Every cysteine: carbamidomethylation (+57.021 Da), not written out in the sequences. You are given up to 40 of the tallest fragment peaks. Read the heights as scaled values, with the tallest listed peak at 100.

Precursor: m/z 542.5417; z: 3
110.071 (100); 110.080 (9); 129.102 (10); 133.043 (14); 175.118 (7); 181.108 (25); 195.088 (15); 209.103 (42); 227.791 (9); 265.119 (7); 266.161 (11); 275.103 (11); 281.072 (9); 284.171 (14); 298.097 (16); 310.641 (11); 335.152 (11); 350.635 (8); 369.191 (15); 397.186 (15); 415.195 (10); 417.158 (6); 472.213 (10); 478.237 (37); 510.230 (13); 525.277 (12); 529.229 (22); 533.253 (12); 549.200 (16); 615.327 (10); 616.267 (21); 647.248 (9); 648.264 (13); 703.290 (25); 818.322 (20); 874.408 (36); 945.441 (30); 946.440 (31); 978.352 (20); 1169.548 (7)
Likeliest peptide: CHGHGVCDSSGHCR
Match confidence: 0.99
Molecular formula: C60H92N26O22S3
Monoisotopic mass: 1624.6042 Da
Error: -0.5 ppm
Share of listed intensity explained: 46%
Cleavages seen: 10 of 13
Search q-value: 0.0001
Source protein: Disintegrin and metalloproteinase domain-containing protein 15 (Adam15, O88839)
Position in protein: 662-675
Protein's organism: Mus musculus
Observed mass: 1624.603 Da
Assigned peaks:
110.071 imm. H
133.043 a1
175.118 y1
195.088 int HG
265.119 y4++
275.103 b5++
298.097 b2
335.152 y2
472.213 y3
529.229 y4
549.200 b5
616.267 y5
648.264 b6
703.290 y6
818.322 y7
978.352 y8

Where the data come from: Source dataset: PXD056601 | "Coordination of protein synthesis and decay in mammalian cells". The biological source of the sample is Mus musculus. The digest was prepared with trypsin. Tandem mass spectra were obtained on Orbitrap Exploris 480 by means of HCD fragmentation.